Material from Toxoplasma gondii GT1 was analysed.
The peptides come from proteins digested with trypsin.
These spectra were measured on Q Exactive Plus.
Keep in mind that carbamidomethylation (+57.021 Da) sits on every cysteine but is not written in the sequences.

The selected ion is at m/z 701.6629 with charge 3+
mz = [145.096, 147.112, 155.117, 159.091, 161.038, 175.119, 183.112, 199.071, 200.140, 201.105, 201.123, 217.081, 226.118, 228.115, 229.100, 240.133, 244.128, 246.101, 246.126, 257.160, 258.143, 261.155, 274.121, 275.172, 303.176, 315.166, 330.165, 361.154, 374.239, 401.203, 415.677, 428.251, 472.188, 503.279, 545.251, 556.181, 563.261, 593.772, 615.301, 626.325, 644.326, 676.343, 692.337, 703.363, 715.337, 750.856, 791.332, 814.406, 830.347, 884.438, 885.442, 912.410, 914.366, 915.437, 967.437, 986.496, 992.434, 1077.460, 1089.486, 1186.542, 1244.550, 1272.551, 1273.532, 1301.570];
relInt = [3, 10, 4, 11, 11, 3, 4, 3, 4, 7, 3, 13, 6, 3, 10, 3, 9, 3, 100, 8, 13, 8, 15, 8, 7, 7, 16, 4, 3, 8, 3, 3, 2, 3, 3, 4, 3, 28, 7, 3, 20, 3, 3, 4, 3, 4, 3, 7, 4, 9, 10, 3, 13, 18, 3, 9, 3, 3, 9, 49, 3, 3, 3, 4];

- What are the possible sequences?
  CISELAKDPPCEAEELNK - 99%

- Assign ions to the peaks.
  y1	147.11
internal-IS-H2O	183.11
internal-SE-H2O	199.07
internal-AK	200.14
internal-IS	201.12
internal-SE	217.08
y2-NH3	244.13
a2	246.13
y2	261.16
b2	274.12
internal-AKD	315.17
internal-ISE	330.17
b3	361.15
y3	374.24
internal-SELA	401.20
internal-LAKD	428.25
b4-H2O	472.19
y4	503.28
y9++	545.25
y10++	593.77
y5-NH3	615.30
y6	703.36
y12++	715.34
y13++	750.86
y7-H2O	814.41
y16++	915.44
y8	992.43
y9	1089.49
y10	1186.54
y11	1301.57

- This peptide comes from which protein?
  HTH La-type RNA-binding domain-containing protein (TGGT1_268950, S7V5D6), residues 430 to 447.